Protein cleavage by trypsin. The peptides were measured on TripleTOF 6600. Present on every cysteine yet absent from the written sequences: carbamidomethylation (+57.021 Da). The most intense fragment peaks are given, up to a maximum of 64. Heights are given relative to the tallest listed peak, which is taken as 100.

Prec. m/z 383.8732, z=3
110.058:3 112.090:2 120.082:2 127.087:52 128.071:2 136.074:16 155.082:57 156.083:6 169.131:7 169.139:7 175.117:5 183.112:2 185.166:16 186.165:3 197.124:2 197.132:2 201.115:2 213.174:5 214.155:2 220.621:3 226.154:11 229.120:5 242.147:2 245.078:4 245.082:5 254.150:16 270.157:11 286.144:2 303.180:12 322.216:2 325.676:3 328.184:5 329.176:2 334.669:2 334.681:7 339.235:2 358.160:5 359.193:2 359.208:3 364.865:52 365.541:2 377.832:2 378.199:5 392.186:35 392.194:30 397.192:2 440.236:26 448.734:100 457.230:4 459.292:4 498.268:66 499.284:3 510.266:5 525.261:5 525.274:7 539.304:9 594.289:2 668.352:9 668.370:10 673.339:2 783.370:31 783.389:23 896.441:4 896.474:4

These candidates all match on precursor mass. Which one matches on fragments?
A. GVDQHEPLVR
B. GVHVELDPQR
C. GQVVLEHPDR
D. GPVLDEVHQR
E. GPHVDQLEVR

D, GPVLDEVHQR. Matched b and y ion counts: 1 for A, 2 for B, 1 for C, 15 for D and 3 for E.

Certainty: confident, 99%
Fragment assignments: 448.734 -> y7^2; 498.268 -> y8^2; 155.082 -> b2; 364.865 -> y9^3; 127.087 -> a2; 783.370 -> y6; 392.194 -> y6^2; 440.236 -> y3; 254.150 -> b3; 303.180 -> y2; 226.154 -> a3; 270.157 -> y4^2; 539.304 -> y4; 668.352 -> y5; 169.131 -> int(PV-CO); 334.681 -> y5^2; 156.083 -> b2 M+1; 229.120 -> int(LD); 175.117 -> y1; 358.160 -> int(LDE); 378.199 -> precursor-NH3^3; 328.184 -> int(VLD); 896.474 -> y7; 457.230 -> int(VLDE); 245.078 -> int(DE); 325.676 -> y5-H2O^2; 220.621 -> y3^2; 197.132 -> int(PV); 286.144 -> y2-NH3; 112.090 -> imm R-NH3